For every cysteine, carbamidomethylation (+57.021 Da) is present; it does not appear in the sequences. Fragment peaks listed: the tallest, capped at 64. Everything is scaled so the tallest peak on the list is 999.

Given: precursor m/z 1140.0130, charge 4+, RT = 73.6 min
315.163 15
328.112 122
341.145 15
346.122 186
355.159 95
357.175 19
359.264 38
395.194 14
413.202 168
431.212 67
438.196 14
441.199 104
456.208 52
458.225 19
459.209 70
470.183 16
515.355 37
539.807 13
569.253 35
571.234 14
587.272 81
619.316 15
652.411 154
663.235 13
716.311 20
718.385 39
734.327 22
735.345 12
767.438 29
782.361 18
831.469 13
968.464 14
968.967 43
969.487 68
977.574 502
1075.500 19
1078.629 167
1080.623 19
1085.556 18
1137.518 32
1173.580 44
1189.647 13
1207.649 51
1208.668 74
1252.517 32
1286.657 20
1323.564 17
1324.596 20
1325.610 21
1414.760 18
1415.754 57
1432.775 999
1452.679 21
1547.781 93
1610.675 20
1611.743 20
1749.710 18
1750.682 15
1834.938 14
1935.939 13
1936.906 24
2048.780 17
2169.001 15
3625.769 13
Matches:
- ETDIQFNDNGDQYDM[Oxidation]ADYHVFSTSSLDPQETPIDHGVVLK (confidence 0.90)
Modifications: oxidation on M15; Precursor error: -0.2 ppm; Intensity explained: 81%; Bonds covered: 15 of 39; From protein: Xylosidase/arabinosidase (SMACR_06817, A0A8S8ZLJ4); Location: 31-70; Taxon: Sordaria macrospora; Measured neutral mass: 4556.023 Da
Labelled peaks: y_13 1432.775 | y_9 977.574 | b_3 346.122 | internal SLDP 413.202 | y_10 1078.629 | y_6 652.411 | b_3-18 328.112 | b_4-18 441.199 | internal PQE 355.159 | y_14 1547.781 | b_5 587.272 | b_4 459.209 | a_4 431.212 | y_13-17 1415.754 | internal PQET 456.208 | y_11 1207.649 | y_3 359.264 | y_5 515.355 | b_5-18 569.253 | y_7 767.438 | b_6 734.327 | b_6-18 716.311 | internal DIQ 357.175 | internal TDIQ 458.225 | y_13-18 1414.760 | y_20^2 1085.556 | internal DPQE 470.183 | internal DPQ 341.145 | internal PIDHGV 619.316 | y_17 1834.938 | y_10^2 539.807 | y_11-18 1189.647

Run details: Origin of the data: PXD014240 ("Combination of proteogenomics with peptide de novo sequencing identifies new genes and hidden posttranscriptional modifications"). Material from Sordaria macrospora was analysed. The sample: strain: R19027 (wild type); genotype: wild type; genome: PRJNA391581; material: mycelium; time: 7 days; medium: BMM liquid medium; method: trypsin digestion, pH 8. The proteins underwent trypsin digestion.